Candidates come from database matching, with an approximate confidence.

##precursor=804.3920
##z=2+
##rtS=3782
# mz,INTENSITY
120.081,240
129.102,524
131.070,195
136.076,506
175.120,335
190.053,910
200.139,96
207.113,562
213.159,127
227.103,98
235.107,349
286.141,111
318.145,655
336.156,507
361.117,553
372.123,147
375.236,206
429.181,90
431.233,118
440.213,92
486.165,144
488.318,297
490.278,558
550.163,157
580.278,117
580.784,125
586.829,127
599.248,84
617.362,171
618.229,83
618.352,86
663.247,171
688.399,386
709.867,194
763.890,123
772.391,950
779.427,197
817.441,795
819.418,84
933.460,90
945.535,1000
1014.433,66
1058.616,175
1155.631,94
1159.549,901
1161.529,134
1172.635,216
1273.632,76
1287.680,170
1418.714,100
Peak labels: {"175.120": "y1 +R", "375.236": "y3 +SL", "488.318": "y4 +I", "617.362": "y5 +E", "688.399": "y6 +A", "817.441": "y7 +E", "945.535": "y8 +K", "1058.616": "y9 +I", "586.829": "y10(2+) +N", "1287.680": "y11 +D", "1418.714": "y12 +M", "709.867": "y12(2+)", "190.053": "b1 +[Acetyl]-M[Oxidation]", "550.163": "b4 +MDN", "663.247": "b5 +I", "1155.631": "y10-NH3", "372.123": "b3-CH4SO", "486.165": "b4-CH4SO", "599.248": "b5-CH4SO", "772.391": "p-CH4SO(2+)", "361.117": "int MDN"}
Assignment: [Acetyl]-M[Oxidation]MDNIKEAEISLR [0.99]
Modified residues: acetylation on the N-terminus and oxidation on M1
Error: -0.0 ppm
Matched intensity: 50%
Backbone bonds with an ion: 11 of 12
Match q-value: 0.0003
Protein match: Receptor for activated c kinase (PF3D7_0826700, Q8IBA0)
Location: 1-13
Taxon: Plasmodium falciparum
Observed mass: 1606.769 Da
Residues whose order the peaks leave open: S11-L12

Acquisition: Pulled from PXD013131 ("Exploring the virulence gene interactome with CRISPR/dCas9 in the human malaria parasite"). Sample organism: Plasmodium falciparum 3D7. The sample: strain: 3D7. Digestion was done with trypsin. Which instrument and fragmentation? Q Exactive HF-X and HCD.